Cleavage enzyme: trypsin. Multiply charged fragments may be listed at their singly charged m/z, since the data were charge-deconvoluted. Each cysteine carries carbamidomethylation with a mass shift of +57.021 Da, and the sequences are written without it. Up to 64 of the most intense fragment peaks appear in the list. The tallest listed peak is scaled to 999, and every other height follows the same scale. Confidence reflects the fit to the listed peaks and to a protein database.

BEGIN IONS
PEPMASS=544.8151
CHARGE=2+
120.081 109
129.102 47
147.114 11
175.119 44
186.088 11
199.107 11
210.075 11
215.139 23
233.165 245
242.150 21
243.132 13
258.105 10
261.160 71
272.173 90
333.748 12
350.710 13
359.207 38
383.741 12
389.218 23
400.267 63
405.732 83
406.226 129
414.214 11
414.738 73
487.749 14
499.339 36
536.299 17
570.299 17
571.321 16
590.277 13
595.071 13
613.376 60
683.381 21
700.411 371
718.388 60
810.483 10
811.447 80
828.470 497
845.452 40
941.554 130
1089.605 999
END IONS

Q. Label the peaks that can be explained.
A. y1+ +R at 175.12 | y2+ +P at 272.17 | y3+ +K at 400.27 | y4+ +V at 499.34 | y5+ +N at 613.38 | y6+ +S at 700.41 | y6++ at 350.71 | y7+ +Q at 828.47 | y7++ at 414.74 | y8+ +L at 941.55 | b2+ +FL at 261.16 | b3+ +Q at 389.22 | y6-NH3+ at 683.38 | y7-NH3+ at 811.45 | y7-H2O++ at 405.73 | y7-NH3++ at 406.23 | a2+ at 233.17 | precursor-NH3++ at 536.30 | int LQ at 242.15 | immonium F at 120.08

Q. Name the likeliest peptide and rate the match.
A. FLQSNVKPR
Chance of being right: 99%

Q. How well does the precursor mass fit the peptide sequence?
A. The error is +1.7 ppm, given a calculated m/z of 544.8142.